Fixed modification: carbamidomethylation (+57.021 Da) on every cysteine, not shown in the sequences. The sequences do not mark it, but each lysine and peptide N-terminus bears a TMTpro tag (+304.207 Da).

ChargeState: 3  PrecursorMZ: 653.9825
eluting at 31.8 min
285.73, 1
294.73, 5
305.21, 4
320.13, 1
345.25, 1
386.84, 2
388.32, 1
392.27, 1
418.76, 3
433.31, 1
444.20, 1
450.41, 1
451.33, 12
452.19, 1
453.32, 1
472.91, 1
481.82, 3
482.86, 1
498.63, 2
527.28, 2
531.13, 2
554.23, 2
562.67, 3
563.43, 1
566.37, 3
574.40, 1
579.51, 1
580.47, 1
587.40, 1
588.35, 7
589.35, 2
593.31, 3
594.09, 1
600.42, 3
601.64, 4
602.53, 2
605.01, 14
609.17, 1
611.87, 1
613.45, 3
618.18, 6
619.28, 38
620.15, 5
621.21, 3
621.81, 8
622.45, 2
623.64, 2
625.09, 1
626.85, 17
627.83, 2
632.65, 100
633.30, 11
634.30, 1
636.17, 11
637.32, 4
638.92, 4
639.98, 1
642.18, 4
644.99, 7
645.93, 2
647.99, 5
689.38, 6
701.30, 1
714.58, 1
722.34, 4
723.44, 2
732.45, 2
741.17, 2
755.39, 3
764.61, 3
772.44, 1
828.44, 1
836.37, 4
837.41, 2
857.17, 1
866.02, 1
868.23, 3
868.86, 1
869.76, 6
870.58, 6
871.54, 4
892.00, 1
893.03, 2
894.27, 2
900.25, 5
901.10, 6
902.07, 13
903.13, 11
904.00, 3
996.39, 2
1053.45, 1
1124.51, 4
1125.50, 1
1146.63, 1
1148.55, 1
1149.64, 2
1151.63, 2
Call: GACENCGAM[Oxidation]THK
Certainty: 90%
PTMs: oxidation on M9; Precursor mass error: -0.1 ppm; Bonds covered: 5 of 11; From protein: Pre-mRNA-splicing factor SLU7 (SLU7, O95391); Position in protein: 118-129; Protein's organism: Homo sapiens; Observed mass: 1958.926 Da
Annotation: 294.73 = y2^2+, 451.33 = y1, 452.19 = y1 iso1, 588.35 = y2, 589.35 = y2 iso1, 593.31 = b3, 636.17 = b9^2+, 689.38 = y3, 722.34 = b4, 723.44 = b4 iso1

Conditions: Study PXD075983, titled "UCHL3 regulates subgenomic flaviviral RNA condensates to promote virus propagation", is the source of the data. The sample was obtained from Homo sapiens. Sample conditions: strain: HEK293; material: streptavidin pulldown of cell lysate; extract: biotinylated proteins (BASU proximity labelling, streptavidin enrichment); mixed conditions: ZIKV sfRNA-BoxB or control RNA motif, Zika virus or mock infection. Proteolytic enzyme: trypsin. Instrument: Q Exactive HF; fragmentation: CID. Low-resolution MS/MS; allow 0.5 m/z on fragment masses.